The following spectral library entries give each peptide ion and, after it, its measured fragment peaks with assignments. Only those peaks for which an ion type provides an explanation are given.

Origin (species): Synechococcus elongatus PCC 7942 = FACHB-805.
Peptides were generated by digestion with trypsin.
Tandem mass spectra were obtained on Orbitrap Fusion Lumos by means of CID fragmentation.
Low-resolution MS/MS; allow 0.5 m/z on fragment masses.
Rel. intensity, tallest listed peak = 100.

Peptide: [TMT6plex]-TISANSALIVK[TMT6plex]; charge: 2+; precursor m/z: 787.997
376.28, int 73 y1; 416.39, int 61 a2; 475.37, int 45 y2; 487.40, int 19 y7^2; 584.29, int 21 b4-H2O;
588.51, int 35 y3; 602.41, int 29 b4; 701.50, int 25 y4; 755.58, int 24 y5-NH3; 772.69, int 26 y5;
779.34, int 100 prec-H2O^2; 874.42, int 19 b7; 973.73, int 17 y7; 987.57, int 28 b8; 1044.70, int 22 y8;
1100.72, int 26 b9; 1131.78, int 26 y9; 1199.76, int 27 b10
Estimated confidence: 0.98